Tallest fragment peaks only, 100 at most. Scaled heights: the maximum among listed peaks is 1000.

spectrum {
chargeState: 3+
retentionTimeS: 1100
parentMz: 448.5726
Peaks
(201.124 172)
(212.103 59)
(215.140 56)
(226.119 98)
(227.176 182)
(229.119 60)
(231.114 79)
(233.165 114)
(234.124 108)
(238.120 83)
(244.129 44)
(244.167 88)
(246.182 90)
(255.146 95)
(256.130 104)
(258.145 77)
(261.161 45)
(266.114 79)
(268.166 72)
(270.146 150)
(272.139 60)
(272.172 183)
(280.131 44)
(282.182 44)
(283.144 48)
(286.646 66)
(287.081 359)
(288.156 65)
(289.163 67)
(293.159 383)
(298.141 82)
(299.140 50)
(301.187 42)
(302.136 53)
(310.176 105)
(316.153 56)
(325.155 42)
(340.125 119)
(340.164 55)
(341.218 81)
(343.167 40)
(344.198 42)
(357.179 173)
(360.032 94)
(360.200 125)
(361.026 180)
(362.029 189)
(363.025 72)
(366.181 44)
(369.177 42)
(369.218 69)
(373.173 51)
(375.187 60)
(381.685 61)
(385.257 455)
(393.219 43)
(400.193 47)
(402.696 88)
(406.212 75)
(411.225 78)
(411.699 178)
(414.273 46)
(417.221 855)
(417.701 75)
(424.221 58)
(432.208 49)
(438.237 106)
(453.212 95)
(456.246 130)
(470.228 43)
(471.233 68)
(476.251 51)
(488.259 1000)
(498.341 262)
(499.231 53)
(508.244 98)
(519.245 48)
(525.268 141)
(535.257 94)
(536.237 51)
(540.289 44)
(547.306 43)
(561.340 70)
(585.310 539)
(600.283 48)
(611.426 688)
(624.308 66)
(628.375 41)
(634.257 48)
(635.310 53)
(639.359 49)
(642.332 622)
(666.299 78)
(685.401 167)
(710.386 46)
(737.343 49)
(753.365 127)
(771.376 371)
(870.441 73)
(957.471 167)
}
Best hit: VSSISVEGPAGANR
Match probability: 90%
Next best: none
Mods: none | Formula: C55H94N18O21 | Precursor mass error: +8.8 ppm | Backbone bonds with an ion: 9 of 13 | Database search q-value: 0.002 | Neutral mass: 1342.696 Da | Stretches of unproven order: V1-I4, N13-R14
Marked peaks: 226.12 [int GPA]; 256.13 [b3-H2O]; 270.15 [int SSI-H2O]; 272.14 [y2-NH3]; 288.16 [int SSI]; 289.16 [y2]; 293.16 [y6++]; 298.14 [int SVE-H2O]; 316.15 [int SVE]; 360.20 [y3]; 369.22 [b4-H2O]; 373.17 [int SVEG]; 375.19 [int SSIS]; 400.19 [y4-NH3]; 417.22 [y4]; 456.25 [b5-H2O]; 471.23 [y5-NH3]; 488.26 [y5]; 585.31 [y6]; 642.33 [y7]; 753.37 [y8-H2O]; 771.38 [y8]; 870.44 [y9]; 957.47 [y10]

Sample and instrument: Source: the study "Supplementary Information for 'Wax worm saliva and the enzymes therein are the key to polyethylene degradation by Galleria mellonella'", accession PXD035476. Taxon: Galleria mellonella. Sample details: material: saliva; time: larva; medium: beeswax. Digestion enzyme: trypsin. Data acquired on Q Exactive HF.